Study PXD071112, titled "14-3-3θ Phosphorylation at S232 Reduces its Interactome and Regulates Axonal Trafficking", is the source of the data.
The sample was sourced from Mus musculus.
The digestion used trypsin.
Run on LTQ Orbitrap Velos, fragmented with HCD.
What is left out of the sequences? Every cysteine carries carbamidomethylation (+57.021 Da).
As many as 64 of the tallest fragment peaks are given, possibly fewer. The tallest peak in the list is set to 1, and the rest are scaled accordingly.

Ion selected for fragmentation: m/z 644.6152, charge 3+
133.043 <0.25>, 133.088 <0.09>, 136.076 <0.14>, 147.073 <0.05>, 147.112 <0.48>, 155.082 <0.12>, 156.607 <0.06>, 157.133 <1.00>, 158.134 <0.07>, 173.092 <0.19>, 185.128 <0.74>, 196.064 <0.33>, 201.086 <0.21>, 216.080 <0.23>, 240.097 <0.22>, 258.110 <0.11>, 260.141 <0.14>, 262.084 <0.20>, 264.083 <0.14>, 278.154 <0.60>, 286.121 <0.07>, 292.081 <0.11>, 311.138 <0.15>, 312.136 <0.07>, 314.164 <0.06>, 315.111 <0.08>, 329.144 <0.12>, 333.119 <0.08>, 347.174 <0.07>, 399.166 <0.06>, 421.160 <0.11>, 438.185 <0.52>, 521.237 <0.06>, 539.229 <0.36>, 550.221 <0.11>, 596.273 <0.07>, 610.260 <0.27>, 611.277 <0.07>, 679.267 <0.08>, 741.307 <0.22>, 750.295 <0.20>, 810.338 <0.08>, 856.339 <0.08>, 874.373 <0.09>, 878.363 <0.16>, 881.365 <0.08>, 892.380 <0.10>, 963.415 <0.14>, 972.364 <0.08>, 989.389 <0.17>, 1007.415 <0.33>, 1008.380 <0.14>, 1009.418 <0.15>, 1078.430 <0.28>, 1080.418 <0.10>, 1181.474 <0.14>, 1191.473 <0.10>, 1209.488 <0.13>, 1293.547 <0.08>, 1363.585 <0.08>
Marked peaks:
| m/z | ion |
|---|---|
| 147.112 | y1 |
| 278.154 | y2 |
| 438.185 | y3 |
| 539.229 | y4 |
| 610.260 | y5 |
| 741.307 | y6 |
| 856.339 | y7 |
| 874.373 | y14²⁺ |
| 185.128 | b2 |
| 596.273 | b10²⁺ |
| 260.141 | y2-H2O |
| 421.160 | y3-NH3 |
| 157.133 | a2 |
| 155.082 | AT-H2O internal |
| 173.092 | AT internal |
| 201.086 | AE internal |
| 240.097 | EQ-H2O internal |
| 258.110 | EQ internal |
| 262.084 | TC internal |
| 264.083 | CM-CO internal |
| 292.081 | CM internal |
| 329.144 | AEQ internal |
| 133.043 | imm C(cam) |
| 136.076 | imm Y |
Match: LAEQAERYDDMATCMK (0.99)
Modifications: only the fixed ones
Elemental formula: C78H126N22O29S3
Calculated mass: 1930.8223 Da
Bond coverage: 8 of 15
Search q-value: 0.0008
Protein: 14-3-3 protein theta (Ywhaq, P68254)
Protein's organism: Mus musculus
Observed mass: 1930.824 Da
Order taken from the database: L1-A2, E3-D9